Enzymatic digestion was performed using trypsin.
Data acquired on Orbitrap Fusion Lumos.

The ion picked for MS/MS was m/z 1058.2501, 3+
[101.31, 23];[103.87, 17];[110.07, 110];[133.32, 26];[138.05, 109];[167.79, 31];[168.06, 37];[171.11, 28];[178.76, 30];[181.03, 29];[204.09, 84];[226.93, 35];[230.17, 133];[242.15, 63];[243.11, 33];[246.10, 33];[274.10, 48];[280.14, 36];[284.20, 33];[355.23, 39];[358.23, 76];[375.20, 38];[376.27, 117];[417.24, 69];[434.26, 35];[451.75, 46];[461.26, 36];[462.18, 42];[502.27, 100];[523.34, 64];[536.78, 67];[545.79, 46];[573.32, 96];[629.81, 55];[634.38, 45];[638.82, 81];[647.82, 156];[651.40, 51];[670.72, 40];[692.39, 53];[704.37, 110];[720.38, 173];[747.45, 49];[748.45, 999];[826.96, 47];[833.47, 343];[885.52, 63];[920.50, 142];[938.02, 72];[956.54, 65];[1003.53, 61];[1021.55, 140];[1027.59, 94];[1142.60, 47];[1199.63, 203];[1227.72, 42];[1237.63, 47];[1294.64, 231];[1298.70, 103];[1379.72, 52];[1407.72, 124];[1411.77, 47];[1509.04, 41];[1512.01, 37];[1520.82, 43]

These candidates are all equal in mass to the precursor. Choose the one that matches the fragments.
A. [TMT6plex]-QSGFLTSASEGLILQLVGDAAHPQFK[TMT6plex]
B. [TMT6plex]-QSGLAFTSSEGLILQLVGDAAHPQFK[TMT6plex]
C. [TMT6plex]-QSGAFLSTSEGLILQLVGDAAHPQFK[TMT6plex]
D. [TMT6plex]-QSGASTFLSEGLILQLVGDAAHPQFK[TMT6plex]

Choice C, [TMT6plex]-QSGAFLSTSEGLILQLVGDAAHPQFK[TMT6plex].

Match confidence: 99%
Peak identities: 748.45 = y4, 833.47 = b6, 1294.64 = b11, 1199.63 = y9, 720.38 = b5, 920.50 = b7, 1021.55 = b8, 230.17 = tag ion, 1407.72 = b12, 376.27 = y1, 110.07 = H immonium, 1298.70 = y10, 502.27 = b3, 573.32 = b4, 1027.59 = y7, 358.23 = b1, 956.54 = y6, 523.34 = y2, 885.52 = y5, 242.15 = internal LQ, 1003.53 = b8-H2O, 692.39 = a5, 1379.72 = a12, 651.40 = y3, 274.10 = internal SEG, 1237.63 = b10, 1411.77 = y11, 826.96 = y13 2+, 1142.60 = y8, 634.38 = y3-NH3, 1520.82 = b13, 355.23 = internal ILQ, 280.14 = internal AAH, 284.20 = internal GLI, 171.11 = internal GL